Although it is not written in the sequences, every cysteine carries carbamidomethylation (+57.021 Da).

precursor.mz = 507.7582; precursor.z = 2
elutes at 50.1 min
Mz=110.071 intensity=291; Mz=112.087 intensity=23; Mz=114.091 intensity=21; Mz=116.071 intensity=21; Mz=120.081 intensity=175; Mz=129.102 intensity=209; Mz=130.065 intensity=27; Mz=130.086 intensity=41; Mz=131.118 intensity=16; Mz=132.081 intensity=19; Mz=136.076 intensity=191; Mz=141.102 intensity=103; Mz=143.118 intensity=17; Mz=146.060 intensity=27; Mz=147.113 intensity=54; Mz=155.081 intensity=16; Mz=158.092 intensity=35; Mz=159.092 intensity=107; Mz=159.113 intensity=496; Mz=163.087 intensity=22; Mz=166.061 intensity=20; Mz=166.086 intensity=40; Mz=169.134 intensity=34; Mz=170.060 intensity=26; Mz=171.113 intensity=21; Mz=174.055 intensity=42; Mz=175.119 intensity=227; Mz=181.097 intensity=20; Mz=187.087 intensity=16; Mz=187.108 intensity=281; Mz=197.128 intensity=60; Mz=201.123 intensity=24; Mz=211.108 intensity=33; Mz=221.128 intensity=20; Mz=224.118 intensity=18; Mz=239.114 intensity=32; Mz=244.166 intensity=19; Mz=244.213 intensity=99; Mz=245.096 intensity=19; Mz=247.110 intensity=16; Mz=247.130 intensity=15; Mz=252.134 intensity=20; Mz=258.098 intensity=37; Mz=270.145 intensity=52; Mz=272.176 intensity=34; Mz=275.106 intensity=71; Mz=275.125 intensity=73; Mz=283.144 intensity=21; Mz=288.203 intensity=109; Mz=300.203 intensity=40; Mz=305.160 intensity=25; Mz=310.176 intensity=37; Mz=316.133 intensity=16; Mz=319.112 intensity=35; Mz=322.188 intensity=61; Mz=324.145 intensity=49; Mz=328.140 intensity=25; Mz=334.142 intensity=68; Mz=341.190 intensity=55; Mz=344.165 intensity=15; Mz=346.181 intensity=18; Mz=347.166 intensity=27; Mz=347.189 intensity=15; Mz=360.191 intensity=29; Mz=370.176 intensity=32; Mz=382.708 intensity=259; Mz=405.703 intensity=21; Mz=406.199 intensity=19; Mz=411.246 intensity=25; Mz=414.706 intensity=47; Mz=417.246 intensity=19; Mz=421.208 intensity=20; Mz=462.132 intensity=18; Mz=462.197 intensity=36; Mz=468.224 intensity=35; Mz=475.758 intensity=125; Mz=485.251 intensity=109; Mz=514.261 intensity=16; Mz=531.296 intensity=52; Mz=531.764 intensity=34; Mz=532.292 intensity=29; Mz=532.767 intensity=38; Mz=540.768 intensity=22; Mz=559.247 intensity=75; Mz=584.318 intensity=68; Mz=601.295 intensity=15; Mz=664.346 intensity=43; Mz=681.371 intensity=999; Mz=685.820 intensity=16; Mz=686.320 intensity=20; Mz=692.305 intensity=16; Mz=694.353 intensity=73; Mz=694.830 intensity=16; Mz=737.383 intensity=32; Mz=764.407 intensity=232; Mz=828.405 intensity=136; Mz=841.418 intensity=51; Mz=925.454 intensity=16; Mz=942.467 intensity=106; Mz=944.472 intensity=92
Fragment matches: y1 +R at 175.119, y2 +F at 322.188, y3 +Y at 485.251, y4 +V at 584.318, y5 +P at 681.371, y5++ at 341.190, y6 +M[+15.9949] at 828.405, y6++ at 414.706, b2 +SV at 187.108, b3 +M[+15.9949] at 334.142, y1-NH3 at 158.092, y2-NH3 at 305.160, y3-NH3 at 468.224, y5-NH3 at 664.346, y6-CH4SO at 764.407, y6-CH4SO++ at 382.708, b3-CH4SO at 270.145, b3-H2O at 316.133, a2 at 159.113, p-CH4SO++ at 475.758, int(PV-CO) at 169.134, int(PV) at 197.128, int(M[+15.9949]P) at 245.096, int(VM[+15.9949]) at 247.110, int(VM[+15.9949]P) at 344.165, int(PVY) at 360.191, Imm-R-NH3 at 112.087, Imm-F at 120.081, Imm-Y at 136.076
Best match: SVM[+15.9949]PVYFR
Probability correct: 99%
Elemental formula: C47H71N11O12S | Mass error: +1.4 ppm | Matched intensity: 57% | Bonds covered: 6 of 7 | Source protein: Rab family GTPase (EHI_040310, A0A8U0WPB0) | Protein positions: 70-77 | Protein's organism: Entamoeba histolytica | Observed mass: 1013.502 Da | Stretches of unproven order: S1-V2

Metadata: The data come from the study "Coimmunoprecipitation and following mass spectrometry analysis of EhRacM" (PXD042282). Sampled organism(s): Entamoeba histolytica HM-1:IMSS. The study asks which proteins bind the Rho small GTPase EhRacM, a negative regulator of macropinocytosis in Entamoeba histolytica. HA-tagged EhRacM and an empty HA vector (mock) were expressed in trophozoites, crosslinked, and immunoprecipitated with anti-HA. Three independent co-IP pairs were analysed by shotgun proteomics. The sample: strain: HM-1:IMSS; material: trophozoites; genotype: HA-EhRacM overexpression; treatment: DSP crosslinking; medium: BIS medium; extract: anti-HA co-immunoprecipitation eluate. Cleaved with trypsin. The instrument in this experiment was Orbitrap Fusion Lumos.